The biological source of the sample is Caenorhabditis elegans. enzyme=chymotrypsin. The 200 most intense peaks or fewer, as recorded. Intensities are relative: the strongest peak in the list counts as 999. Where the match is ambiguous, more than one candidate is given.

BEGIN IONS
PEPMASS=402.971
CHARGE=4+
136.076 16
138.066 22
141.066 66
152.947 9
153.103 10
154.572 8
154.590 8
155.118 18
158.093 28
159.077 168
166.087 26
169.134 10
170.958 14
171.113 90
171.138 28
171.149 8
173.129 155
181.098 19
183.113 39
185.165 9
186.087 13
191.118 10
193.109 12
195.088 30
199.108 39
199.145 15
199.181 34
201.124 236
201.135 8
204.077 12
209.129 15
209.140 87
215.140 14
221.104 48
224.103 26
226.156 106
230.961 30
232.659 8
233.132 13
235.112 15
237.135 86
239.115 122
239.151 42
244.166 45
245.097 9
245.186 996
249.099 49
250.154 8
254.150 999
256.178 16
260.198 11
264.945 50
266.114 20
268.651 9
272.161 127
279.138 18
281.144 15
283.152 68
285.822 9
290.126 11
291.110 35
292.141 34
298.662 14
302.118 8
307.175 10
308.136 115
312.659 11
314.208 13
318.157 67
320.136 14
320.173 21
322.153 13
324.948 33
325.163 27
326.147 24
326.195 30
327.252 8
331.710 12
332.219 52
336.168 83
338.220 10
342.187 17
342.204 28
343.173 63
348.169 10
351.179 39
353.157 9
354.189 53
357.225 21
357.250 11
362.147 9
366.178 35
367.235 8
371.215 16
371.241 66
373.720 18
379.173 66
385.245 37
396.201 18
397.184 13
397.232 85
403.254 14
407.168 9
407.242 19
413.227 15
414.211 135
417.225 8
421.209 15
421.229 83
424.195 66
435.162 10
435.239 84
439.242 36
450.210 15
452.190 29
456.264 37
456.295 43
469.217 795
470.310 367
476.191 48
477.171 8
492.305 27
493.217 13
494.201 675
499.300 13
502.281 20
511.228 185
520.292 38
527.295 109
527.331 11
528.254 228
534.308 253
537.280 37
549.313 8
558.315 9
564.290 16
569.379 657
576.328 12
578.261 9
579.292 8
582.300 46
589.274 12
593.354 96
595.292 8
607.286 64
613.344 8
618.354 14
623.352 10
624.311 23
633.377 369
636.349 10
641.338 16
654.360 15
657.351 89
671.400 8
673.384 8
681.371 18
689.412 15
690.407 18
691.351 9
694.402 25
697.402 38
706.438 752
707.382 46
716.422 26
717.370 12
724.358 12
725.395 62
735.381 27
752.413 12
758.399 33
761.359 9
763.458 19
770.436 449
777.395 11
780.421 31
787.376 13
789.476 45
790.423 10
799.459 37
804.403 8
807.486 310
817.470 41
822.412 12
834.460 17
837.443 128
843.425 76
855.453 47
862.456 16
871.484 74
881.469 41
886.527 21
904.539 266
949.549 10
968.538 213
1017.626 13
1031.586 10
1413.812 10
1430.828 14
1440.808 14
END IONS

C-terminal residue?
Leucine or isoleucine [L/I].

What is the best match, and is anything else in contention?
NARADLPTHVVRM[Oxidation]L
Match confidence: 0.99

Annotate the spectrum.
ion	m/z
y2	279.14
y3	435.24
y4	534.31
y5	633.38
y6	770.44
y7	871.48
y8	968.54
b2	186.09
b3	342.19
b4	413.23
b5	528.25
b6	641.34
y2-CH4SO	215.14
y3-CH4SO	371.24
y4-CH4SO	470.31
y5-CH4SO	569.38
y6-CH4SO	706.44
y7-CH4SO	807.49
y8-CH4SO	904.54
y9-CH4SO	1017.63
y13-CH4SO	1430.83
b3-NH3	325.16
b4-NH3	396.20
b5-NH3	511.23
b6-NH3	624.31
b6-NH3++	312.66
b8-NH3	822.41
a2	158.09
a6	613.34